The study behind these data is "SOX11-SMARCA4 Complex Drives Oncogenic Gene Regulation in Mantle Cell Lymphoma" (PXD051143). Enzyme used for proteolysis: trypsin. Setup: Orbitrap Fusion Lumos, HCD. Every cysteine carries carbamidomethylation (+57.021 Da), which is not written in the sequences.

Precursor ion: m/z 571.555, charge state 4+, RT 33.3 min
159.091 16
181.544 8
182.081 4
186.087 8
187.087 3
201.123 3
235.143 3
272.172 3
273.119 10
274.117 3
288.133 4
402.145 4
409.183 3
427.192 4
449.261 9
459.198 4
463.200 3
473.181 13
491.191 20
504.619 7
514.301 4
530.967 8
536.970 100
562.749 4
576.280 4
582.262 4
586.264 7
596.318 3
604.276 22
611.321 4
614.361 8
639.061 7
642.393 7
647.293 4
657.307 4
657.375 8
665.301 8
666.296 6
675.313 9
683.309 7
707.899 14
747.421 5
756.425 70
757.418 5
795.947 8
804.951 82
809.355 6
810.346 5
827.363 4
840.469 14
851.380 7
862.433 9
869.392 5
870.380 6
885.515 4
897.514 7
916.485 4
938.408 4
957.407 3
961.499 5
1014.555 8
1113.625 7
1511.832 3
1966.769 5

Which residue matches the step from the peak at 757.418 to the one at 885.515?
That is a gap of 128.097, so it matches lysine (K) (residue mass 128.095).

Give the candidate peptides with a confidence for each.
1. SM(ox)GGAAIAPPTSLVEKDKELPR: 99%

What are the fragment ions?
186.087 → internal GGA
201.123 → internal SL
272.172 → y2
402.145 → b5-H2O
427.192 → b6-CH4SO
463.200 → a6
473.181 → b6-H2O
491.191 → b6
504.619 → y13³⁺
514.301 → y4
536.970 → y14³⁺
576.280 → a7
586.264 → b7-H2O
604.276 → b7
642.393 → y5
657.307 → b8-H2O
657.375 → y11²⁺
675.313 → b8
707.899 → y12²⁺
747.421 → y13-H2O²⁺
756.425 → y13²⁺
757.418 → y6
795.947 → y14-H2O²⁺
804.951 → y14²⁺
840.469 → y15²⁺
885.515 → y7
1014.555 → y8
1113.625 → y9
1511.832 → y13